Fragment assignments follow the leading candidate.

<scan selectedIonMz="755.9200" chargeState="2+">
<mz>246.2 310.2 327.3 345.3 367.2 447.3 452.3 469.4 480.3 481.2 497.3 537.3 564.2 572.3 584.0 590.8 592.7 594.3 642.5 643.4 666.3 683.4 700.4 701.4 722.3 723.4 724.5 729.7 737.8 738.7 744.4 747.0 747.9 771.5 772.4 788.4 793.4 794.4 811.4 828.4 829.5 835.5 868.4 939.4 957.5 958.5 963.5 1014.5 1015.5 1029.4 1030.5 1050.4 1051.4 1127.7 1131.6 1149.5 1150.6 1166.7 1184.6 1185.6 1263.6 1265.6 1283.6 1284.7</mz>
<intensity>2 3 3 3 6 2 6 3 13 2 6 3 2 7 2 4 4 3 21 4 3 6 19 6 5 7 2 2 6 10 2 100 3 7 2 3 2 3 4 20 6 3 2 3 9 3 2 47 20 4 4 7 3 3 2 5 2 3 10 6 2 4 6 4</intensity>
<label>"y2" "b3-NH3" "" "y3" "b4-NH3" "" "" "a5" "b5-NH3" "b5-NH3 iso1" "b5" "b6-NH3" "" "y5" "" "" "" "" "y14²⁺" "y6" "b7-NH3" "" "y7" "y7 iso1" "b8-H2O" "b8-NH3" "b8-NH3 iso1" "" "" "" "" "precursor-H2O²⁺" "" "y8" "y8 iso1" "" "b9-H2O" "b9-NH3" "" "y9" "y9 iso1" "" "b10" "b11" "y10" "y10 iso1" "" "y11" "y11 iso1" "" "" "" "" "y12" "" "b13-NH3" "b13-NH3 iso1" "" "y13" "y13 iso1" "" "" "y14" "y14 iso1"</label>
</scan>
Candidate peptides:
  QVVGIGEGAGANIVAR (confidence 99%)
Calculated mass: 1509.8263 Da
Mass error: -0.6 ppm
Bond coverage: 12 of 15
Measured neutral mass: 1509.825 Da

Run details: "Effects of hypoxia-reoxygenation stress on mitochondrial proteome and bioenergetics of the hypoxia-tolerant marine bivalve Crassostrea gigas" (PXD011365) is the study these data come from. Organism: Magallana gigas. Proteolysis: trypsin. Fragment m/z values are accurate only to about 0.5.